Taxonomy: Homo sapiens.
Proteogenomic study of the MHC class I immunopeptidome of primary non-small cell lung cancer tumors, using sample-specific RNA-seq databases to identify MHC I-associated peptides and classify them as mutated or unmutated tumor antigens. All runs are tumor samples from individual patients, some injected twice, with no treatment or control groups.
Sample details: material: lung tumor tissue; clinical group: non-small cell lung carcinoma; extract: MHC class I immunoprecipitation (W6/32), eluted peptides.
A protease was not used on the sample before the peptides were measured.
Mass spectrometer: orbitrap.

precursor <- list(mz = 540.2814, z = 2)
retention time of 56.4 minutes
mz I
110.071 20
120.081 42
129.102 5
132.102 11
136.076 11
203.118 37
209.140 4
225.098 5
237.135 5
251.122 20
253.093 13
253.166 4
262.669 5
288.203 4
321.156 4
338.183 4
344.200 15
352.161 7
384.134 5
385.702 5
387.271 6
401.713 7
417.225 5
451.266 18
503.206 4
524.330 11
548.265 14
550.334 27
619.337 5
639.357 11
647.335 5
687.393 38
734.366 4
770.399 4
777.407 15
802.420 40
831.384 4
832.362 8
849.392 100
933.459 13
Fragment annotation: y1 = 132.102; b3 = 417.225; b4 = 548.265; b5 = 647.335; b6 = 734.366; b7 = 849.392; b2-NH3 = 237.135; b7-H2O = 831.384; b7-NH3 = 832.362; a5 = 619.337; immonium Y = 136.076
Shortlist:
1) RPYMVSDVL, near certain
PTMs: none; Formula: C48H78N12O14S; Calculated monoisotopic mass: 1078.5481 Da; Error: +0.1 ppm; From protein: Snurportin-1 (SNUPN, O95149); Organism: Homo sapiens; Neutral mass: 1078.548 Da; Order not shown by the fragments: R1-Y3
Looks chimeric with: FMDHVLRY/2 at m/z 540.77, with y2 = 338.183; y3 = 451.266; y4 = 550.334; y5 = 687.393; y6 = 802.420; y7 = 933.459